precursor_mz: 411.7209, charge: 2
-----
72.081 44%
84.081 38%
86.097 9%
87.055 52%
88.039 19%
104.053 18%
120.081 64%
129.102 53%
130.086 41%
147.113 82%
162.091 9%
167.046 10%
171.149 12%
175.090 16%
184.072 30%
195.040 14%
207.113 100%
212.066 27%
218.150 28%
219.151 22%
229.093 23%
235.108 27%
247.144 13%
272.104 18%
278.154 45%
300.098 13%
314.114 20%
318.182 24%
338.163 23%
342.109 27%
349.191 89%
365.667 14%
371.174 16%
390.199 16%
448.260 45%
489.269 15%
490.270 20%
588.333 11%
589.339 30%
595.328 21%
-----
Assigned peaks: 147.11 is y(1), 218.15 is y(2), 390.20 is y(4), 489.27 is y(5), 588.33 is y(6), 235.11 is b(2), 490.27 is b(5), 129.10 is y(1)-18, 130.09 is y(1)-17, 207.11 is a(2), 72.08 is Imm-V, 84.08 is Imm-K-17, 88.04 is Imm-D, 120.08 is Imm-F
First choice: SFVVGDAK, probability 0.99
PTMs: none | Elemental formula: C37H59N9O12 | Calculated mass: 821.4283 Da | Share of listed intensity explained: 47% | Bond coverage: 6 of 7 | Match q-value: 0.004 | Protein's organism: Arabidopsis thaliana | Observed mass: 821.427 Da | Cleavage: one end was not made by the enzyme

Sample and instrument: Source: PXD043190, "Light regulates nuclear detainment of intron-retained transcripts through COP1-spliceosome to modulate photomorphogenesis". Sample: Arabidopsis thaliana. Experimental condition: genotype: DCS1 overexpression (YFP tag); treatment: immunoprecipitation bait DCS1 (YFP tag). The enzyme used for digestion was trypsin. Acquired on Orbitrap Fusion with HCD.